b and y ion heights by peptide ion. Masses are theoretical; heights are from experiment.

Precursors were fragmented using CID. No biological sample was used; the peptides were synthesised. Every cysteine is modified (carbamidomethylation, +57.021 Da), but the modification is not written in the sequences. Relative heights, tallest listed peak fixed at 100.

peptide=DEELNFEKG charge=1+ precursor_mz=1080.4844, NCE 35
333.177 3 y3
374.119 24 b3
480.245 24 y4
487.203 23 b4
594.288 37 y5
601.246 21 b5
707.372 49 y6
748.315 93 b6
836.415 54 y7
877.357 46 b7
965.457 100 y8
1005.452 15 b8

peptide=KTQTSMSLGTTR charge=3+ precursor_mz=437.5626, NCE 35
175.119 27 y1
189.111 6 y3++
217.622 12 y4++
230.132 5 b4++
230.150 5 b2
273.648 4 b5++
274.164 57 y5++
276.167 26 y2
317.680 52 y6++
339.168 43 b6++
358.208 16 b3
377.214 73 y3
382.684 96 b7++
383.200 39 y7++
434.236 76 y4
439.226 7 b8++
459.256 25 b4
467.737 54 b9++
477.240 9 y9++
518.261 23 b10++
541.269 6 y10++
546.288 50 b5
547.320 74 y5
568.784 8 b11++
634.352 36 y6
677.329 81 b6
764.361 100 b7
765.392 38 y7
877.445 10 b8
934.466 1 b9
953.472 1 y9

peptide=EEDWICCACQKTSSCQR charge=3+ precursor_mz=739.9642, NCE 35
232.108 1 y3++
259.092 1 b2
275.624 1 y4++
303.178 1 y2
319.140 1 y5++
369.664 1 y6++
374.119 2 b3
433.711 5 y7++
463.208 5 y3
497.740 5 y8++
550.240 12 y4
560.199 4 b4
577.756 64 y9++
613.274 12 y10++
637.272 10 y5
673.283 6 b5
693.290 22 y11++
740.786 1 b11++
773.305 100 y12++
791.310 3 b12++
829.847 46 y13++
833.313 2 b6
866.415 1 y7
922.887 9 y14++
958.358 1 b15++
980.400 14 y15++
993.344 2 b7
994.473 2 y8
1044.921 1 y16++
1064.381 1 b8
1154.504 32 y9
1224.412 1 b9
1225.541 1 y10
1480.565 1 b11

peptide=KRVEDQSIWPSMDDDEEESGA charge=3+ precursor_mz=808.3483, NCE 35
285.203 1 b2
363.151 1 y4
378.704 2 b6++
384.272 1 b3
422.220 1 b7++
478.762 49 b8++
492.194 2 y5
513.314 3 b4
571.801 100 b9++
620.328 6 b10++
621.236 3 y6
628.341 6 b5
729.364 11 b12++
736.263 4 y7
756.400 5 b6
843.432 2 b7
844.391 3 b14++
851.290 1 y8
956.516 4 b8
966.317 6 y9
966.426 6 b16++
1030.947 8 b17++
1095.468 21 b18++
1097.358 2 y10
1138.984 15 b19++
1142.595 1 b9
1167.495 3 b20++
1184.390 4 y11
1281.442 44 y12
1326.680 1 b11
1457.721 1 b12
1467.522 19 y13
1580.606 1 y14
1667.638 1 y15
1795.696 1 y16

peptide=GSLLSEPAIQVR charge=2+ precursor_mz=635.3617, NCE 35
258.145 5 b3
274.187 4 y2
342.214 1 y6++
371.229 11 b4
402.246 18 y3
406.735 1 y7++
450.251 1 y8++
458.261 8 b5
506.793 7 y9++
515.330 3 y4
563.335 6 y10++
586.367 3 y5
587.304 38 b6
606.851 3 y11++
683.420 100 y6
684.356 32 b7
755.393 2 b8
812.462 22 y7
868.477 13 b9
899.495 51 y8
996.536 4 b10
1012.579 5 y9
1095.604 3 b11
1125.663 1 y10

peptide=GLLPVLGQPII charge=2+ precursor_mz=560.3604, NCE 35
171.113 1 b2
245.186 8 y2
284.197 12 b3
342.239 17 y3
381.250 4 b4
470.297 8 y4
480.318 100 b5
527.319 14 y5
593.402 9 b6
640.403 46 y6
650.424 2 b7
739.471 2 y7
778.482 15 b8
836.524 20 y8
875.535 9 b9
949.608 1 y9
988.619 22 b10

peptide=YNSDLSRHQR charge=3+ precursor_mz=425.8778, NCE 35
152.092 1 y2++
175.119 2 y1
278.114 17 b2
303.178 2 y2
342.188 7 y5++
365.146 2 b3
398.730 24 y6++
440.236 2 y3
456.244 12 y7++
480.173 3 b4
487.228 1 b8++
499.760 100 y8++
551.257 3 b9++
556.781 34 y9++
593.257 1 b5
596.338 1 y4
680.289 1 b6
683.370 1 y5
796.454 1 y6
836.390 1 b7
973.449 1 b8

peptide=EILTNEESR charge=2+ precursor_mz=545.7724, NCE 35
175.119 3 y1
243.134 15 b2
260.622 1 y4++
262.151 17 y2
317.643 1 y5++
356.218 7 b3
368.167 8 y6++
391.194 28 y3
424.709 71 y7++
457.266 4 b4
481.251 1 y8++
520.236 34 y4
571.309 1 b5
634.279 78 y5
700.351 3 b6
735.327 100 y6
829.394 2 b7
848.411 55 y7
916.426 1 b8
961.495 1 y8

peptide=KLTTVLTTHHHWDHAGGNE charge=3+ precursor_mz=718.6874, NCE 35
242.186 3 b2
262.103 1 y2
272.179 1 b5++
319.125 1 y3
343.234 2 b3
350.138 1 y7++
376.146 2 y4
379.245 1 b7++
443.178 1 y8++
444.282 2 b4
447.183 4 y5
498.298 2 b9++
511.707 6 y9++
543.350 6 b5
566.827 4 b10++
580.237 13 y10++
584.242 20 y6
635.357 10 b11++
648.766 5 y11++
656.434 3 b6
699.269 13 y7
699.290 13 y12++
728.396 2 b12++
749.814 10 y13++
757.482 2 b7
785.910 19 b13++
806.356 22 y14++
854.439 19 b14++
855.890 9 y15++
858.529 2 b8
885.349 11 y8
889.958 16 b15++
906.414 26 y16++
918.469 8 b16++
946.979 11 b17++
956.938 100 y17++
995.588 13 b9
1004.001 7 b18++
1013.480 77 y18++
1022.407 11 y9
1132.647 4 b10
1159.466 5 y10
1269.706 1 b11
1296.525 1 y11
1397.573 1 y12
1455.786 1 b12
1498.621 1 y13
1570.812 1 b13
1611.705 1 y14

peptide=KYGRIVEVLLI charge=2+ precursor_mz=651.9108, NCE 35
245.186 3 y2
292.166 1 b2
309.690 1 b5++
349.187 1 b3
358.270 1 y3
359.224 1 b6++
423.745 1 b7++
457.338 1 y4
473.279 8 b8++
505.288 1 b4
506.332 1 y9++
529.821 48 b9++
586.364 100 b10++
586.381 100 y5
618.372 2 b5
685.449 1 y6
717.441 4 b6
798.534 1 y7
846.483 4 b7
945.552 8 b8
954.635 1 y8
1011.656 1 y9
1058.636 10 b9
1171.720 1 b10
1174.719 4 y10

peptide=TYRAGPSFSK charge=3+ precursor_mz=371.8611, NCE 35
147.113 2 y1
191.110 1 y3++
211.113 3 b3++
234.145 2 y2
246.632 3 b4++
265.118 7 b2
275.143 6 b5++
283.153 35 y5++
311.663 6 y6++
323.669 4 b6++
347.182 1 y7++
381.213 8 y3
421.219 3 b3
425.233 100 y8++
440.719 1 b8++
468.245 18 y4
484.235 2 b9++
492.257 3 b4
506.764 65 y9++
549.278 15 b5
565.298 15 y5
622.320 2 y6
646.331 1 b6
693.357 1 y7
733.363 1 b7
880.431 1 b8

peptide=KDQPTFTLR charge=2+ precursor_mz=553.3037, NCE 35
175.119 3 y1
235.124 1 b4++
244.129 9 b2
285.648 1 b5++
288.203 3 y2
319.187 1 y5++
367.713 2 y6++
372.188 6 b3
389.251 8 y3
431.743 1 y7++
466.248 1 b8++
469.241 1 b4
489.256 1 y8++
536.319 10 y4
570.288 1 b5
637.367 5 y5
717.357 3 b6
734.420 100 y6
818.404 2 b7
862.478 44 y7
931.488 5 b8
977.505 73 y8

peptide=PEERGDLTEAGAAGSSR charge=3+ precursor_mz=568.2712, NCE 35
175.095 1 y3++
175.119 1 y1
227.103 4 b2
239.124 1 y5++
256.627 1 b4++
262.151 3 y2
274.643 2 y6++
285.138 1 b5++
303.154 2 y7++
338.672 3 y8++
342.651 5 b6++
349.183 7 y3
356.145 3 b3
399.193 5 b7++
403.194 1 y9++
406.204 83 y4
449.717 11 b8++
453.717 2 y10++
477.242 59 y5
510.259 1 y11++
512.246 3 b4
514.238 51 b9++
548.279 27 y6
549.757 61 b10++
567.773 1 y12++
569.268 1 b5
596.284 3 y13++
605.300 100 y7
613.786 36 b12++
649.305 38 b13++
674.334 3 y14++
676.337 26 y8
677.815 14 b14++
684.295 4 b6
721.331 5 b15++
738.856 23 y15++
764.847 1 b16++
797.379 8 b7
803.377 3 y16++
805.380 7 y9
898.427 7 b8
906.428 1 y10
1019.512 1 y11
1027.469 7 b9
1098.506 2 b10
1155.528 1 b11
1191.560 1 y13
1226.565 1 b12
1297.602 1 b13

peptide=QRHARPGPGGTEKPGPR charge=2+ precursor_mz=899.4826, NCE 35
272.172 1 y2
329.193 6 y3
421.230 2 y8++
422.226 19 b3
426.246 1 y4
479.260 1 b9++
493.263 31 b4
498.267 4 y10++
554.341 4 y5
558.294 3 b11++
575.304 2 y12++
649.364 3 b5
653.355 27 y13++
683.383 8 y6
686.863 4 b13++
688.873 8 y14++
735.390 4 b14++
746.417 5 b6
757.403 2 y15++
763.900 7 b15++
784.431 7 y7
803.438 5 b7
812.427 15 b16++
841.453 9 y8
995.527 2 y10
1014.534 4 b10
1115.582 13 b11
1149.601 7 y12
1244.624 3 b12
1305.702 100 y13
1372.719 1 b13
1376.739 89 y14
1469.772 2 b14
1513.798 1 y15
1526.793 9 b15
1623.846 7 b16
1669.899 16 y16